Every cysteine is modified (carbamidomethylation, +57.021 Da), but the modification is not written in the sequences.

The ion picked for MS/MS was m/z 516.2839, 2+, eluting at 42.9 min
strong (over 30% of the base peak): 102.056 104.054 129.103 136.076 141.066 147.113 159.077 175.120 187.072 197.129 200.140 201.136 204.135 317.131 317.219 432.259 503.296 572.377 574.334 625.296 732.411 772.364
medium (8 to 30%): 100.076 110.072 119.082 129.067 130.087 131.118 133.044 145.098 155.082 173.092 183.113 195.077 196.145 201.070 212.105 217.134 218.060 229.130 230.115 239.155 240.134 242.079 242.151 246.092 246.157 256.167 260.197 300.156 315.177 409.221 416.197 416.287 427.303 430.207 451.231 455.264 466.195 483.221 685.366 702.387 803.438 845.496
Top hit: GELCGVVLGK (very high)
Chemical formula: C44H78N12O14S; Calculated mass: 1030.5481 Da; Explained intensity: 33%; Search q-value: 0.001; Protein match: Electron transfer flavoprotein subunit alpha (HMPREF9195_00090, A0AA87NNY1); Location: 45-54; Order not fixed by the main ion series: G1-E2, G5-V6
Marked peaks: 102.056 (imm. E); 129.103 (y1-H2O); 130.087 (y1-NH3); 133.044 (imm. C(cam)); 147.113 (y1); 159.077 (a2); 187.072 (b2); 204.135 (y2); 256.167 (int(GVV)); 300.156 (b3); 317.131 (int(CGV)); 317.219 (y3); 416.197 (int(CGVV)); 416.287 (y4); 572.377 (y6); 732.411 (y7); 845.496 (y8)

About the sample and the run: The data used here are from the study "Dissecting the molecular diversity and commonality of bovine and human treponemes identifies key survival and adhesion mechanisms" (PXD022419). Sample conditions: organism: Treponema sp. T19; material: cell pellet. enzyme=trypsin. The instrument was Q Exactive.